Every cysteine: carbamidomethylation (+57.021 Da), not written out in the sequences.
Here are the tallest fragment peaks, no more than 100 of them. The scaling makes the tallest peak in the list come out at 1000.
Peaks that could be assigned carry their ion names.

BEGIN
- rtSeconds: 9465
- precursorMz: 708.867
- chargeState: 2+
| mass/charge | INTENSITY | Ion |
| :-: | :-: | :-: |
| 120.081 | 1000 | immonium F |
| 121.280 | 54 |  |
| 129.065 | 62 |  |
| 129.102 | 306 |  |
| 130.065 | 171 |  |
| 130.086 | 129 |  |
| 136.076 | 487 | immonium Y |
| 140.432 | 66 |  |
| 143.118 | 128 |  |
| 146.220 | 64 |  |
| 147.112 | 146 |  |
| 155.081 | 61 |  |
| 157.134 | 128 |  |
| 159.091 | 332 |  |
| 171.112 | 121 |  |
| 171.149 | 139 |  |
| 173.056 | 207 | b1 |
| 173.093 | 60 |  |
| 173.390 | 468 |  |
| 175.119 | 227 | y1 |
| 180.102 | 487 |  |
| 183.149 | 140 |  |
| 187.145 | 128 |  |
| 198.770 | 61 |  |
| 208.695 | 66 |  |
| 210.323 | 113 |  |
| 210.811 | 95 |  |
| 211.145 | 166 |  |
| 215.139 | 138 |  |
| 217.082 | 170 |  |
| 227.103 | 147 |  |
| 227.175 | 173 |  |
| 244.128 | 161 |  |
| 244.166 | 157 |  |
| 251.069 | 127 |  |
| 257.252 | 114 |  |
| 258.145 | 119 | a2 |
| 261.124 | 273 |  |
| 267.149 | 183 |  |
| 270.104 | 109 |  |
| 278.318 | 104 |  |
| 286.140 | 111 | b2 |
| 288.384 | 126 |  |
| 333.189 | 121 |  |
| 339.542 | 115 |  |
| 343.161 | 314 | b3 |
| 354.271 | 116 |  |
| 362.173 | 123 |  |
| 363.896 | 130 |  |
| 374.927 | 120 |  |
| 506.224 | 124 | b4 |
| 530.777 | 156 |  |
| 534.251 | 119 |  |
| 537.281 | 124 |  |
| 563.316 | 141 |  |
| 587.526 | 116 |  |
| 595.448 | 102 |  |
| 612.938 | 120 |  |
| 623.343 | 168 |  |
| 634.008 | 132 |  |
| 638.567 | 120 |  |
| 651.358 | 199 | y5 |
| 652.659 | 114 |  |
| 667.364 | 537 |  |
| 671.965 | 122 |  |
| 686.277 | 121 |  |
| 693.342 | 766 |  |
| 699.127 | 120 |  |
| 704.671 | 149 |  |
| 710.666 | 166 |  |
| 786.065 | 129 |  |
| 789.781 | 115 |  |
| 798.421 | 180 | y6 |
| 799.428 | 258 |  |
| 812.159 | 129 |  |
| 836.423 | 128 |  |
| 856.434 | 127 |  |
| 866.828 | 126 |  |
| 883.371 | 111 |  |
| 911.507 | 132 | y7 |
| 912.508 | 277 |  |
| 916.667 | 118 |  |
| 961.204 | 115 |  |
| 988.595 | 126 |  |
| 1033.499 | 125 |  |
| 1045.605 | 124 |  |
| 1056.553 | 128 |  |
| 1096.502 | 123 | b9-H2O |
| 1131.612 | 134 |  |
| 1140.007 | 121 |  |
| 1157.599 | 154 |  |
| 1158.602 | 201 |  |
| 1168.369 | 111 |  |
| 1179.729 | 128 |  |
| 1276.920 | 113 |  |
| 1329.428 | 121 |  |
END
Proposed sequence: [+43.0058]-EIGYLFGQYKR - 0.75
Neutral mass: 1415.719 Da

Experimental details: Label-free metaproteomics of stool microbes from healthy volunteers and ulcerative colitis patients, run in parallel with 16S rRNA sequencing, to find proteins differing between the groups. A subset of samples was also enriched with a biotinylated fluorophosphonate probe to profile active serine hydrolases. Recorded for this sample: organism: human gut microbiota; material: fecal microbes (stool). Enzyme: trypsin. Instrument and fragmentation method: Orbitrap Fusion, HCD.